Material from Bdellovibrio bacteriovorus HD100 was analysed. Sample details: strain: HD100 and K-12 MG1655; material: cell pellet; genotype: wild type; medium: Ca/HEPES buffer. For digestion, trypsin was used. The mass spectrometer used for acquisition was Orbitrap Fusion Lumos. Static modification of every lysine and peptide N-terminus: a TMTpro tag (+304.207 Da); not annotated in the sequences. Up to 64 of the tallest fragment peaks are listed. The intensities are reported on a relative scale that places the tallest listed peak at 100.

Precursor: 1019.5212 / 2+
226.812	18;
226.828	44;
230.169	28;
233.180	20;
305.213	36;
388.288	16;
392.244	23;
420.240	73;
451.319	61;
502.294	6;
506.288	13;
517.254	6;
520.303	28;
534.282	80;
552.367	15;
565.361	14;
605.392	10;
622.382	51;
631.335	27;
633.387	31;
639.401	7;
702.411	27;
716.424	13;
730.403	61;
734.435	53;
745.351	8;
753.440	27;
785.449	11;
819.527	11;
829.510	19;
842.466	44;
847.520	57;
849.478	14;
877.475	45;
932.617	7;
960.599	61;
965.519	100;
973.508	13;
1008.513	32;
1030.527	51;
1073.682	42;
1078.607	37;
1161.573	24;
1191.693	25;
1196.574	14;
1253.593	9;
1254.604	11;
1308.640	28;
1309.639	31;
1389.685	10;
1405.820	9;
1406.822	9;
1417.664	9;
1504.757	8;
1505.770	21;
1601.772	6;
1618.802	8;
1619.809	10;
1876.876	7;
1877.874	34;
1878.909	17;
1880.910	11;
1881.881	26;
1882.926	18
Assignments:
y1 +K: 451.32
y2 +N: 565.36
y3 +G: 622.38
y4 +Y: 785.45
y5 +G: 842.47
y6 +M: 973.51
y7 +G: 1030.53
y8 +M: 1161.57
y9 +F: 1308.64
y11 +PV: 1504.76
y12 +N: 1618.80
b1 +D: 420.24
b2 +N: 534.28
b3 +P: 631.34
b4 +V: 730.40
b5 +F: 877.48
b6 +M: 1008.51
b8 +GM: 1196.57
b9 +G: 1253.59
y12-NH3: 1601.77
b2-NH3: 517.25
a1: 392.24
a2: 506.29
a4: 702.41
a5: 849.48
tag ion: 305.21
b9 M+1: 1254.60
y9 M+1: 1309.64
y12 M+1: 1619.81
Ranking:
1) DNPVFMGMGYGNK	0.99
Mods: only the fixed ones | Precursor mass error: -1.5 ppm | Matched intensity: 49% | Cleavages seen: 12 of 12 | Taxon: Bdellovibrio bacteriovorus
Looks chimeric with: SQITIILPDNSTK/2 at m/z 1019.60, with b2 520.30, y2 552.37, b3 633.39, y3 639.40, b4 734.44, y4 753.44, b5 847.52, b6 960.60, y6 965.52, b7 1073.68, y7 1078.61, y8 1191.69, y10 1405.82